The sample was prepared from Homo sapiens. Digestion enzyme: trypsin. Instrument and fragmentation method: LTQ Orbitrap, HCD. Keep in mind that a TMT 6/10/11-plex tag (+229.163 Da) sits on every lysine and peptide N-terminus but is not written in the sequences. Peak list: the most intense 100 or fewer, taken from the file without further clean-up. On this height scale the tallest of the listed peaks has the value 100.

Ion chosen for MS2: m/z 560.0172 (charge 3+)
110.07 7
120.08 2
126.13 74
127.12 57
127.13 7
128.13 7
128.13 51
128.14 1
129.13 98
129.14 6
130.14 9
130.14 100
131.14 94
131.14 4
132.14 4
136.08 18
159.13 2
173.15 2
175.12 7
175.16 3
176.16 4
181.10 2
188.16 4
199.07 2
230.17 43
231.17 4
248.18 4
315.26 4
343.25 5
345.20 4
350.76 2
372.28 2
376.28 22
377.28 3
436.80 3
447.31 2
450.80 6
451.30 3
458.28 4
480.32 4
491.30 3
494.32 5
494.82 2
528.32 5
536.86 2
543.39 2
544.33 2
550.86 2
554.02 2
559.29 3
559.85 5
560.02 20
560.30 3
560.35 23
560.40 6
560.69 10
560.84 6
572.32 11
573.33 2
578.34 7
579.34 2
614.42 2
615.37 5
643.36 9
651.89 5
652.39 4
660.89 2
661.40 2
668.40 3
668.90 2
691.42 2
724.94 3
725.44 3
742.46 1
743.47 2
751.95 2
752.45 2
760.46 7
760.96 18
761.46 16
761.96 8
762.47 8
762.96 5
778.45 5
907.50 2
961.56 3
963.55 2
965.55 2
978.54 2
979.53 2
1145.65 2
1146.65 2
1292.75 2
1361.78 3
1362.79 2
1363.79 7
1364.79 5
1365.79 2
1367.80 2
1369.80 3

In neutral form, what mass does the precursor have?
1677.030 Da; that is (m/z − 1.00728) times 3.

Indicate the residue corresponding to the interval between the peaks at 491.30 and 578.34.
For a gap of 87.04, the match is serine (S), with residue mass 87.03.

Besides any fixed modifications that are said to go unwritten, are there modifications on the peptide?
None.

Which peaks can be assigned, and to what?
mz,ion
376.28,y1 +K
491.30,y2 +D
578.34,y3 +S
691.42,y4 +L
778.45,y5 +S
907.50,y6 +E
978.54,y7 +A
668.40,y8++ +K
343.25,b1 +L
350.76,b2++ +K
450.80,b4++ +AE
494.32,b5++ +S
550.86,b6++ +L
651.89,b8++ +SD
315.26,a1
554.02,prec-H2O+++
560.02,prec+++
230.17,cleaved tag
126.13,reporter ion
127.12,reporter ion
127.13,reporter ion
128.13,reporter ion
128.13,reporter ion
128.14,reporter ion
129.13,reporter ion
129.14,reporter ion
130.14,reporter ion
130.14,reporter ion
131.14,reporter ion
131.14,reporter ion
132.14,reporter ion 13C
231.17,cleaved tag 13C
377.28,y1 13C
451.30,b4++ 13C
494.82,b5++ 13C
560.35,prec+++ 13C
560.69,prec+++ 13C2
579.34,y3 13C
652.39,b8++ 13C
668.90,y8++ 13C
979.53,y7 13C

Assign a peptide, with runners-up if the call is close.
LKAESLSDK 99%